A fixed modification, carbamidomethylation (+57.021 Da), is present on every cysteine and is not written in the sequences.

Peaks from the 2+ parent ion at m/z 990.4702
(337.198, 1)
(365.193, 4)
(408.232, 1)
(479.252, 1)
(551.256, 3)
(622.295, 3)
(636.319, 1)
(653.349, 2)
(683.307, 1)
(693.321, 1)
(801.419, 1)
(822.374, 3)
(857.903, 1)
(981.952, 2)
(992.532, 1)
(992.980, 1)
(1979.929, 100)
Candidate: HGAVADAAEAEASFHAQAAR (prob. 90%)
Modifications: none | Chemical formula: C83H126N28O29 | Precursor mass error: +0.7 ppm | Taxon: Caulobacter vibrioides | Precursor neutral mass: 1978.926 Da
Ion assignments:
(337.198, 1) (a(4))
(365.193, 4) (b(4))
(408.232, 1) (unknown)
(479.252, 1) (unknown)
(551.256, 3) (b(6))
(622.295, 3) (b(7))
(636.319, 1) (y(6)-NH3)
(653.349, 2) (y(6))
(683.307, 1) (unknown)
(693.321, 1) (unknown)
(801.419, 1) (unknown)
(822.374, 3) (b(9))
(857.903, 1) (y(17)^2+)
(981.952, 2) (prec-NH3^2+)
(992.532, 1) (unknown)
(992.980, 1) (unknown)
(1979.929, 100) (prec)

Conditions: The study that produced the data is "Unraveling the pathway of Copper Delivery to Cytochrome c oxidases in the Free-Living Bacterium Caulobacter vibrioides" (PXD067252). Organism(s): Caulobacter vibrioides NA1000. Cleavage enzyme: trypsin. Acquisition instrument: timsTOF Pro.